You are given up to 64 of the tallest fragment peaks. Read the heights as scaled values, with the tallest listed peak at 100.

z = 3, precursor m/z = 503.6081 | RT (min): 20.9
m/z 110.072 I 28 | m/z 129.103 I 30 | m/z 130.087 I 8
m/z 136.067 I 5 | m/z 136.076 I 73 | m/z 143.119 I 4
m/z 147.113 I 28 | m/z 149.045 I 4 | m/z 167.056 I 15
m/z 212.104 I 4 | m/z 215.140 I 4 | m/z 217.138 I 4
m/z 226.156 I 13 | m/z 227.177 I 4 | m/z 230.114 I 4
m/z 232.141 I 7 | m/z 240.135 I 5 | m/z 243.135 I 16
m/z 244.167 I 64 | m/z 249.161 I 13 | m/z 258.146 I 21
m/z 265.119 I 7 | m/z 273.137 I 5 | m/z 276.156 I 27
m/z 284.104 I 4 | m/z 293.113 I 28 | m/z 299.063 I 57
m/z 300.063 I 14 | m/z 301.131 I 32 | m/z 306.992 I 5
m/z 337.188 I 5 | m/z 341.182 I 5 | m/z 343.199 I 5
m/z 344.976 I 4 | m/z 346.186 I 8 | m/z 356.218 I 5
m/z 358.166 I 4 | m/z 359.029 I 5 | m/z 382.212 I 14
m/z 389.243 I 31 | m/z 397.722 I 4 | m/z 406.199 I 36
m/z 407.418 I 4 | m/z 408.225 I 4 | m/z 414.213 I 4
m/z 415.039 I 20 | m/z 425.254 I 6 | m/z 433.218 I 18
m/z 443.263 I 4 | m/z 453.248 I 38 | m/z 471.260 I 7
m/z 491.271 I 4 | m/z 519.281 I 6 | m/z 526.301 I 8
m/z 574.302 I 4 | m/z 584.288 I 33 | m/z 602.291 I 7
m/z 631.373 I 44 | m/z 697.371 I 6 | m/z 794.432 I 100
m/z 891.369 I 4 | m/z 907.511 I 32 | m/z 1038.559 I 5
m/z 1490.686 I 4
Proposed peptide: AGLGTAMLYELIEK
Probability correct: 99%
Chemical formula: C68H113N15O21S; Mass error: +4.5 ppm; Intensity explained: 62%; Cleavages seen: 7 of 13; From protein: E3 ubiquitin-protein ligase RNF25 (RNF25, Q96BH1); Species: Homo sapiens; Residues whose order the peaks leave open: A1-A6, E10-L11
What each peak is: 147.113 y1 | 276.156 y2 | 389.243 y3 | 631.373 y5 | 794.432 y6 | 397.722 y6^2+ | 907.511 y7 | 1038.559 y8 | 471.260 b6 | 602.291 b7 | 129.103 y1-H2O | 130.087 y1-NH3 | 258.146 y2-H2O | 382.212 b5-H2O | 453.248 b6-H2O | 584.288 b7-H2O | 697.371 b8-H2O | 443.263 a6 | 574.302 a7 | 212.104 internal-GTA-H2O | 215.140 internal-EL-CO | 227.177 internal-LI | 230.114 internal-GTA | 243.135 internal-EL | 265.119 internal-YE-CO | 293.113 internal-YE | 343.199 internal-LGTA | 356.218 internal-ELI | 406.199 internal-LYE | 519.281 internal-LYEL | 136.076 imm Y

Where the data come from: Sampled organism(s): Homo sapiens. The digestion used trypsin. Tandem mass spectra were obtained by HCD.